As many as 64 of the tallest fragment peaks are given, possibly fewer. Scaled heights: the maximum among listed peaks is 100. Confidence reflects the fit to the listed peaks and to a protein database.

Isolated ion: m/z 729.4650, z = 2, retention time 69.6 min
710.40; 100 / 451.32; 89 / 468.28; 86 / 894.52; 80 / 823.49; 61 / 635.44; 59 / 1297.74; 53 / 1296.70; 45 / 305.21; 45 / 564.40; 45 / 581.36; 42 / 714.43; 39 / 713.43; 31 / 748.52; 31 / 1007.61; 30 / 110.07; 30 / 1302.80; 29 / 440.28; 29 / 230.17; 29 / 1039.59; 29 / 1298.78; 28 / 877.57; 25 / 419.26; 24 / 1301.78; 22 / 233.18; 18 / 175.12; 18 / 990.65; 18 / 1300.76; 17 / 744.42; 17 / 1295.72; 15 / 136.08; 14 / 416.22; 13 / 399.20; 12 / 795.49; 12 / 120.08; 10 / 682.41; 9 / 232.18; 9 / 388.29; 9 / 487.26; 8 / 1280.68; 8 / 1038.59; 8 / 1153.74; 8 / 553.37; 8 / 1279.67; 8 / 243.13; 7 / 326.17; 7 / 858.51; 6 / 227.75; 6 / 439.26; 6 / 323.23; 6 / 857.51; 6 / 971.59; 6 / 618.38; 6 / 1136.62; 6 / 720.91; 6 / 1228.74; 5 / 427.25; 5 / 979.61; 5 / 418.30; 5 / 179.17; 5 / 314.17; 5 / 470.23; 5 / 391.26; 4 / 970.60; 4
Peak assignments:
451.32	y1
564.40	y2
635.44	y3
748.52	y4
877.57	y5
990.65	y6
468.28	b1
581.36	b2
710.40	b3
823.49	b4
894.52	b5
1007.61	b6
440.28	a1
553.37	a2
682.41	a3
795.49	a4
979.61	a6
243.13	int. IE
314.17	int. EIA
427.25	int. IEIA
136.08	imm(Y)
305.21	intact tag
Call: (+304.21)-YIEIAIK(+304.21), 0.99
Modified residues: a TMTpro tag on the N-terminus and a TMTpro tag on K7
Formula: C57[13C]14H118N10[15N]4O17
Calculated monoisotopic mass: 1456.9150 Da
Precursor mass error: +0.3 ppm
Explained intensity: 56%
Protein: E3 ubiquitin-protein ligase HERC2 (HERC2, O95714)
Position in protein: 2887-2893
Species: Homo sapiens
Stretches of unproven order: none

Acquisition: Sample from Homo sapiens. Cell lysis in 8 M urea/EPPS, reduction (TCEP), alkylation (iodoacetamide), chloroform-methanol precipitation, Lys-C/trypsin digestion, TMTpro/TMTproD labelling with bridge channel, pooling, Sep-Pak desalting; Orbitrap Exploris 480 / Eclipse LC-MS/MS. The sample: material: cells. Proteolytic enzyme: trypsin. The peptide ions were fragmented by HCD.